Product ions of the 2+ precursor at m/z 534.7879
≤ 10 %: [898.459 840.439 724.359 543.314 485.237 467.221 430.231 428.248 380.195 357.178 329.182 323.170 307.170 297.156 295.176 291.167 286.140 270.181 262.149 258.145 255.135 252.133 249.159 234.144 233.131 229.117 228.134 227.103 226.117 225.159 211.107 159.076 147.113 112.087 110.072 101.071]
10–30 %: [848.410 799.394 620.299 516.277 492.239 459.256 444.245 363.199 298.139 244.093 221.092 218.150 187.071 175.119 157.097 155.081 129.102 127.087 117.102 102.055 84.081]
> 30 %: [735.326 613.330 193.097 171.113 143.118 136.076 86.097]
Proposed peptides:
1. GIVGEPGPAGSK (50%)
2. GLVGEPGPAGSK (50%)
Leucine and isoleucine cannot be told apart here.
Measured neutral mass: 1067.561 Da
Ion assignments (top candidate): 84.081 immonium K-NH3; 86.097 immonium L/I; 102.055 immonium E; 129.102 y1-H2O; 143.118 a2; 147.113 y1; 171.113 b2; 226.117 GPA internal; 234.144 y2; 252.133 PGP internal; 270.181 b3; 286.140 VGE internal; 291.167 y3; 307.170 y7++; 323.170 PGPA internal; 380.195 PGPAG internal; 459.256 y5; 467.221 PGPAGS internal; 516.277 y6; 613.330 y7; 724.359 y8-H2O; 799.394 y9; 898.459 y10
Probable second peptide in the scan: GYLDQETSR (2+), giving 175.119 y1; 221.092 b2; 262.149 y2; 363.199 y3; 492.239 y4; 620.299 y5; 735.326 y6; 848.410 y7

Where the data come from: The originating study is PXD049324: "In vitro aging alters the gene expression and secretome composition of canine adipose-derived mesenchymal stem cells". The sample derives from Canis lupus familiaris. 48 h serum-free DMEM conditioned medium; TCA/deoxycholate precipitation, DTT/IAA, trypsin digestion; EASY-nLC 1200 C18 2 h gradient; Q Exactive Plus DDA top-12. Conditions of this sample: strain: adipose-derived mesenchymal stem cells; material: secretome (conditioned culture medium); health: healthy donor; medium: serum-free DMEM low glucose, 48 h; extract: TCA/deoxycholate protein precipitation, trypsin digest. Proteolytic enzyme: trypsin. Run on Q Exactive Plus.